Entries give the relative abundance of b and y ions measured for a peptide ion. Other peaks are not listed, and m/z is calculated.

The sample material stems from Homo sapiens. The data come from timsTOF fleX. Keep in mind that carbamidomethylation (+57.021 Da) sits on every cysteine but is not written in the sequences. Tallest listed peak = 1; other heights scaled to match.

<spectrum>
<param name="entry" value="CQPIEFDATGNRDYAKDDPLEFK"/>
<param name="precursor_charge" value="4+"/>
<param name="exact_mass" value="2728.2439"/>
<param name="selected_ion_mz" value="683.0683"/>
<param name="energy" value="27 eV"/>
<mz>289.096 499.233 633.361 863.415 977.961 1116.016 1172.558</mz>
<height>0.822 0.833 0.711 0.389 0.645 0.967 1.000</height>
<label>"b2" "b4" "y5" "y7" "y17^2+" "y19^2+" "y20^2+"</label>
</spectrum>

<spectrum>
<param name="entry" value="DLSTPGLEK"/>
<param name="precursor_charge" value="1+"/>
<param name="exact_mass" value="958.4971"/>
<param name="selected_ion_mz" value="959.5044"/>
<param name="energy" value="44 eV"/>
<mz>417.198 543.314 644.361 684.356 731.393 813.399</mz>
<height>1.000 0.150 0.633 0.750 0.917 0.400</height>
<label>"b4" "y5" "y6" "b7" "y7" "b8"</label>
</spectrum>

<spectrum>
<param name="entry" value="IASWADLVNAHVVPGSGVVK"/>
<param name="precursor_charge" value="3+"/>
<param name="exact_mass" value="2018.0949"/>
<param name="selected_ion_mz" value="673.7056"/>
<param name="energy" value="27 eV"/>
<mz>345.250 489.303 529.277 546.325 631.864 643.377 688.406 742.446 745.920 781.438 874.478 917.994 953.513 978.573</mz>
<height>0.196 0.308 0.587 0.503 0.482 0.350 0.329 0.413 0.825 0.713 0.853 1.000 0.322 0.077</height>
<label>"y3" "y5" "b5" "y6" "y13^2+" "y7" "y14^2+" "y8" "y15^2+" "y16^2+" "y17^2+" "y18^2+" "y19^2+" "y10"</label>
</spectrum>

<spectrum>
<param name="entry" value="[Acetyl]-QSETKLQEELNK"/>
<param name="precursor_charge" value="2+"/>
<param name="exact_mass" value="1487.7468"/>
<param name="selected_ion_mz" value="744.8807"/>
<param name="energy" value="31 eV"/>
<mz>387.151 632.325 729.378 760.384 857.436 873.468</mz>
<height>0.575 0.593 0.469 1.000 0.513 0.310</height>
<label>"b3" "y5" "b6" "y6" "b7" "y7"</label>
</spectrum>

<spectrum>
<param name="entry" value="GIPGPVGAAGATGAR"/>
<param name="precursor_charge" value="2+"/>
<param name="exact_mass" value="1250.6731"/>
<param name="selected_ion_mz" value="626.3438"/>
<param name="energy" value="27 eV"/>
<mz>404.225 532.284 603.321 731.379 927.501 984.522 1081.575</mz>
<height>0.467 1.000 0.383 0.650 0.617 0.417 0.850</height>
<label>"y4" "y6" "y7" "y9" "y11" "y12" "y13"</label>
</spectrum>

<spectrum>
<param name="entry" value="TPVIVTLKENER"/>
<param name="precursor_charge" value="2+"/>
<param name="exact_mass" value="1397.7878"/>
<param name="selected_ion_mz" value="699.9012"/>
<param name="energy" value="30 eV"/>
<mz>298.176 411.260 510.329 547.247 611.376 675.342 788.426 889.474 988.542</mz>
<height>1.000 0.711 0.391 0.570 0.461 0.578 0.695 0.766 0.422</height>
<label>"b3" "b4" "b5" "y4" "b6" "y5" "y6" "y7" "y8"</label>
</spectrum>

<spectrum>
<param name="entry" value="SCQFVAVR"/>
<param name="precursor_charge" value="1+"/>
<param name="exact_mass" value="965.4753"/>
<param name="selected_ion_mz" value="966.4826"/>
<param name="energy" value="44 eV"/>
<mz>523.197 622.265 693.302 719.420 792.371</mz>
<height>0.552 0.983 1.000 0.811 0.965</height>
<label>"b4" "b5" "b6" "y6" "b7"</label>
</spectrum>

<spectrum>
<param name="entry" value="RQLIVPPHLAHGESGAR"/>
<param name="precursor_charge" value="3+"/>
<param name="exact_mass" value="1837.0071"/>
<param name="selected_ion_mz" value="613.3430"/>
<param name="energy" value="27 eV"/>
<mz>354.232 398.251 471.288 511.335 519.252 527.830 563.348 576.274 610.404 614.813 660.388 713.333 784.370 897.454 941.568 1034.513</mz>
<height>0.798 0.676 0.626 0.360 0.856 0.655 0.986 1.000 0.734 0.532 0.763 0.432 0.453 0.381 0.302 0.309</height>
<label>"b6^2+" "b3" "b8^2+" "b4" "y5" "b9^2+" "b10^2+" "y6" "b5" "y12^2+" "b12^2+" "y7" "y8" "y9" "b8" "y10"</label>
</spectrum>

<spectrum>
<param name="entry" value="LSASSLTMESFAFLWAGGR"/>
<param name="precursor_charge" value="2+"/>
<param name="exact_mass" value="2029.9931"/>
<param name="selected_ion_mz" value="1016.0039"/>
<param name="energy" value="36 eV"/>
<mz>289.162 360.199 546.278 559.309 659.362 660.356 791.397 877.468 1024.536 1372.645 1472.699</mz>
<height>0.655 0.942 0.540 0.575 0.575 1.000 0.828 0.345 0.851 0.609 0.425</height>
<label>"y3" "y4" "y5" "b6" "y6" "b7" "b8" "y8" "y9" "b13" "y13"</label>
</spectrum>

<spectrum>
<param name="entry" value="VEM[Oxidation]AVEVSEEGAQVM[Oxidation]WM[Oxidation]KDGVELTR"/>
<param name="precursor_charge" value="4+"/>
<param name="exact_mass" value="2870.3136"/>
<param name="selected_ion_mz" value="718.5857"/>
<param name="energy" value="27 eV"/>
<mz>229.118 395.209 532.774 699.331 789.410 861.402 1041.963 1064.541</mz>
<height>0.744 0.653 1.000 0.231 0.463 0.669 0.620 0.099</height>
<label>"b2" "y7^2+" "y9^2+" "y11^2+" "y7" "b8" "b18^2+" "y9"</label>
</spectrum>

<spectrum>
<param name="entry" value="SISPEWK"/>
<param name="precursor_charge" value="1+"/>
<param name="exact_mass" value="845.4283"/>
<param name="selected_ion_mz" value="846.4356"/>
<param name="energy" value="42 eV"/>
<mz>333.192 514.251 559.287 646.320 700.330 759.404</mz>
<height>0.046 0.274 1.000 0.173 0.270 0.300</height>
<label>"y2" "b5" "y4" "y5" "b6" "y6"</label>
</spectrum>

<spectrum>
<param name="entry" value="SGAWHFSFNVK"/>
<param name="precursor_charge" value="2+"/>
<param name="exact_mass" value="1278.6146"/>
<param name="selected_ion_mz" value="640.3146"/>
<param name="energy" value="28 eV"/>
<mz>402.177 539.236 741.393 878.452 1034.448</mz>
<height>0.333 0.381 0.841 0.143 1.000</height>
<label>"b4" "b5" "y6" "y7" "b9"</label>
</spectrum>

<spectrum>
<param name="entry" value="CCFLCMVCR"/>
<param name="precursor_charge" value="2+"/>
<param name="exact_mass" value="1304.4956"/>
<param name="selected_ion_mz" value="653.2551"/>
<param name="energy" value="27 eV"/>
<mz>321.069 335.150 434.218 468.137 565.258 581.221 725.289 741.252 838.373 872.292 971.361 985.442 1145.472</mz>
<height>0.489 0.060 1.000 0.302 0.286 0.412 0.643 0.269 0.654 0.126 0.341 0.577 0.236</height>
<label>"b2" "y2" "y3" "b3" "y4" "b4" "y5" "b5" "y6" "b6" "b7" "y7" "y8"</label>
</spectrum>